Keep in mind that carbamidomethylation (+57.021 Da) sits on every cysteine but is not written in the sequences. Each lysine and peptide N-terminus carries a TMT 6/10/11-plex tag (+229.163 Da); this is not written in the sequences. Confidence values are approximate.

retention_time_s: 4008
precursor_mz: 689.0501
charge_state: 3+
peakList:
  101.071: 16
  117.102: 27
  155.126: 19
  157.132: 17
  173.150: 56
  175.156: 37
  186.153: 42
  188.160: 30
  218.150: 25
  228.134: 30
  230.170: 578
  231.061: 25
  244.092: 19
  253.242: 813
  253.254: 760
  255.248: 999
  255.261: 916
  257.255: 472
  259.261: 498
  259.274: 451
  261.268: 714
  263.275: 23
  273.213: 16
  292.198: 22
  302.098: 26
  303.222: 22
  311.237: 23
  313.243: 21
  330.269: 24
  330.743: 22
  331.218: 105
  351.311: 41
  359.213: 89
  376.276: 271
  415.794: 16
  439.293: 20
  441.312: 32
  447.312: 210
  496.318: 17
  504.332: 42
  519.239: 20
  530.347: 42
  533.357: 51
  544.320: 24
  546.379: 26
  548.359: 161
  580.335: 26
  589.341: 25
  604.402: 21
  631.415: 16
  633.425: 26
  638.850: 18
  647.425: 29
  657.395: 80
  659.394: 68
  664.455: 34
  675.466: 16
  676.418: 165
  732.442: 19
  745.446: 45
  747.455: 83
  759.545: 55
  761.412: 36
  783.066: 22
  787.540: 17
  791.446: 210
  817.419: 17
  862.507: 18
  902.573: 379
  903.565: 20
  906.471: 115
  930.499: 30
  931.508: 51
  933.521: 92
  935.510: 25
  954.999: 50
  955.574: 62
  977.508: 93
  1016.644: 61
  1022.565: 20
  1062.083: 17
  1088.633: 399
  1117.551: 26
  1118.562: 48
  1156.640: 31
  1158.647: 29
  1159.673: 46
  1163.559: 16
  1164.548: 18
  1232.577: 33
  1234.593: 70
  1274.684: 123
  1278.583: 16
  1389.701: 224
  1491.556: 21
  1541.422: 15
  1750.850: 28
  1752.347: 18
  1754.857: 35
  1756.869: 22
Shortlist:
1) TKVDADAN(deam)DQTAK [secure, 99%]
Chemical formula: C79[13C]12H152N19[15N]3O31; Bond coverage: 10 of 12; Stretches of unproven order: K2-V3, A5-D6
Assigned peaks: 376.276 (y1) | 447.312 (y2) | 548.359 (y3) | 676.418 (y4) | 791.446 (y5) | 906.471 (y6) | 977.508 (y7) | 1163.559 (y9) | 1278.583 (y10) | 331.218 (b1) | 787.540 (b3) | 902.573 (b4) | 1088.633 (b6) | 1159.673 (b7) | 580.335 (b7²⁺) | 1274.684 (b8) | 530.347 (y3-H2O) | 659.394 (y4-NH3) | 303.222 (a1) | 759.545 (a3) | 302.098 (DAD internal) | 101.071 (imm(Q)) | 230.170 (whole tag)

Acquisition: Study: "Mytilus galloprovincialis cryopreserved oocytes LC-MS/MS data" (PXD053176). The sample was prepared from Mytilus galloprovincialis. Experimental condition: material: oocytes; multiplexed conditions: seawater control, DMSO 1.5 M, ethylene glycol 1.5 M, each cryoprotectant with flash freezing or monitored slow freezing; fraction: 3. Enzyme used for proteolysis: trypsin. The experiment used LTQ Orbitrap Elite as its mass spectrometer.